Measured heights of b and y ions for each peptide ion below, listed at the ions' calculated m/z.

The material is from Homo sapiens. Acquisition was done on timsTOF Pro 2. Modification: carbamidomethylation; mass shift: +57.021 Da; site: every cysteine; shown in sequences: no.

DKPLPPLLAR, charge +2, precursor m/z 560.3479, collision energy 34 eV
246.1561   91 (y2);
359.2401   74 (y3);
472.3242   69 (y4);
569.3770   82 (y5);
666.4297   80 (y6);
779.5138   60 (y7);
876.5665   100 (y8)

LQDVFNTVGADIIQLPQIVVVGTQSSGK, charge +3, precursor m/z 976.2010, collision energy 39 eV
357.1768   39 (b3);
456.2453   29 (b4);
506.2569   24 (y5);
603.3137   21 (b5);
607.3046   19 (y6);
650.3670   90 (y13²⁺);
664.3260   51 (y7);
706.9090   68 (y14²⁺);
717.3566   26 (b6);
763.3945   55 (y8);
770.9383   22 (y15²⁺);
818.4043   33 (b7);
827.4803   31 (y16²⁺);
862.4629   38 (y9);
917.4727   25 (b8);
961.5313   100 (y10);
974.4942   34 (b9);
1005.5651   59 (y20²⁺);
1045.5312   34 (b10);
1055.0994   26 (y21²⁺);
1074.6154   15 (y11);
1105.6232   23 (y22²⁺);
1160.5582   22 (b11);
1202.6740   13 (y12);
1273.6423   11 (b12);
1299.7267   25 (y13);
1386.7263   13 (b13);
1514.7849   13 (b14);
1540.8694   5 (y15);
1627.8690   12 (b15)

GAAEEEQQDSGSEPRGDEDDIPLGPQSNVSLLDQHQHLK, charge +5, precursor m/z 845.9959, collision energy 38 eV
329.1456   87 (b4);
397.2558   56 (y3);
458.1881   66 (b5);
525.3143   33 (y4);
587.2308   60 (b6);
662.3733   33 (y5);
715.2893   33 (b7);
716.3888   67 (y12²⁺);
759.9048   75 (y13²⁺);
786.3320   44 (b15²⁺);
790.4318   86 (y6);
823.9341   97 (y14²⁺);
843.3479   32 (b8);
872.4604   60 (y15²⁺);
900.9712   45 (y16²⁺);
905.4588   100 (y7);
957.5132   58 (y17²⁺);
958.3748   30 (b9);
994.3911   61 (b19²⁺);
1006.0396   82 (y18²⁺);
1018.5428   40 (y8);
1045.4069   92 (b10);
1051.9045   67 (b20²⁺);
1108.4465   67 (b21²⁺);
1131.6270   53 (y9);
1156.9729   59 (b22²⁺);
1189.4603   38 (b12);
1318.5029   24 (b13)

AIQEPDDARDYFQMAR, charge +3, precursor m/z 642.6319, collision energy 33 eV
246.1561   43 (y2);
442.2296   32 (b4);
505.2551   19 (y4);
539.2824   68 (b5);
579.2797   100 (y9²⁺);
636.7932   48 (y10²⁺);
694.3066   57 (y11²⁺);
742.8330   93 (y12²⁺);
807.3543   88 (y13²⁺);
815.3869   41 (y6);
871.3835   71 (y14²⁺);
930.4138   40 (y7)

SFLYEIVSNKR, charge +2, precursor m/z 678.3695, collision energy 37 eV
235.1077   100 (b2);
348.1918   84 (b3);
417.2568   95 (y3);
504.2889   20 (y4);
603.3573   75 (y5);
716.4413   70 (y6);
753.3818   33 (b6);
845.4839   80 (y7);
1008.5472   65 (y8);
1121.6313   32 (y9)

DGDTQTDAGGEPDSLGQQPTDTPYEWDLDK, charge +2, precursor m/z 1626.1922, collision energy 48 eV
490.2508   29 (y4);
805.3727   68 (y6);
1047.3861   100 (b11);
1065.4888   28 (y8);
1166.5364   36 (y9);
1479.6638   38 (y12)

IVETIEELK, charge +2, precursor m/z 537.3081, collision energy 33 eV
389.2395   58 (y3);
518.2820   61 (y4);
631.3661   48 (y5);
732.4138   100 (y6);
861.4564   54 (y7);
960.5248   41 (y8)